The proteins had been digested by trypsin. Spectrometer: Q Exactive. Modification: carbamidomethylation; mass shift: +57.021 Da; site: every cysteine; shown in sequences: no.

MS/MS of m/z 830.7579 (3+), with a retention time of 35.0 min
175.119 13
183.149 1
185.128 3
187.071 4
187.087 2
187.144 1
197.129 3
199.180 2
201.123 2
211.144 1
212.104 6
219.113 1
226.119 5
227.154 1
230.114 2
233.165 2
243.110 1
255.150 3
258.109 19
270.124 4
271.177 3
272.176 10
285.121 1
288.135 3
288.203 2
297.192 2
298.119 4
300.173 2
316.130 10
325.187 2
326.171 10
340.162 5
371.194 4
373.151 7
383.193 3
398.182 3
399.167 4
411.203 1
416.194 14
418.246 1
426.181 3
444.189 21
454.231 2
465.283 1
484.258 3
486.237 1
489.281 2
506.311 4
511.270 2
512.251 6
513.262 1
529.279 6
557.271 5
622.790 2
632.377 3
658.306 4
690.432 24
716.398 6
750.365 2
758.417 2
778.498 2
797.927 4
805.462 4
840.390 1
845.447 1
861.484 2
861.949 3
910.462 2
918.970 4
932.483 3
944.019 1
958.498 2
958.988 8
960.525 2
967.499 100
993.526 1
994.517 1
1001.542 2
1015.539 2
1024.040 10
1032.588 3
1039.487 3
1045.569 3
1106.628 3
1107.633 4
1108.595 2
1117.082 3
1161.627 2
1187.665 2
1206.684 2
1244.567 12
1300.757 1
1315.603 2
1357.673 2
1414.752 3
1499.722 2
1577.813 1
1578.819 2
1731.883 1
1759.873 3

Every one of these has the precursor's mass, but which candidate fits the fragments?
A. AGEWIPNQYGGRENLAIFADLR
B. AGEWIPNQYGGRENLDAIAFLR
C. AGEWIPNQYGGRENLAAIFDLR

AGEWIPNQYGGRENLDAIAFLR, listed as B.

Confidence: very strong, 99%
Matched peaks: y1+ 175.12, int(IP-CO) 183.15, int(AI) 185.13, int(GE) 187.07, int(IP) 211.14, int(PN) 212.10, int(AF) 219.11, a3+ 230.11, int(NQ) 243.11, b3+ 258.11, y2-NH3+ 271.18, int(WI-CO) 272.18, int(EW-CO) 288.14, y2+ 288.20, int(EW-H2O) 298.12, int(WI) 300.17, int(EW) 316.13, int(IPN) 325.19, int(PNQ) 340.16, int(DAIA) 371.19, int(GEW) 373.15, a4+ 416.19, y3-NH3+ 418.25, b4-H2O+ 426.18, b4+ 444.19, int(GEWI) 486.24, y4-NH3+ 489.28, y4+ 506.31, int(WIPN) 511.27, a5+ 529.28, b5+ 557.27, y6+ 690.43, y13++ 716.40, b7-H2O+ 750.37, y14++ 797.93, y7+ 805.46, y15++ 861.95, y16-NH3++ 910.46, y16++ 918.97, y17-H2O++ 958.50, y17-NH3++ 958.99, y17++ 967.50, y18++ 1024.04, y9+ 1032.59, y19++ 1117.08, y10+ 1161.63, y13-NH3+ 1414.75, y14-NH3+ 1577.81, y14-NH3+ M+1 1578.82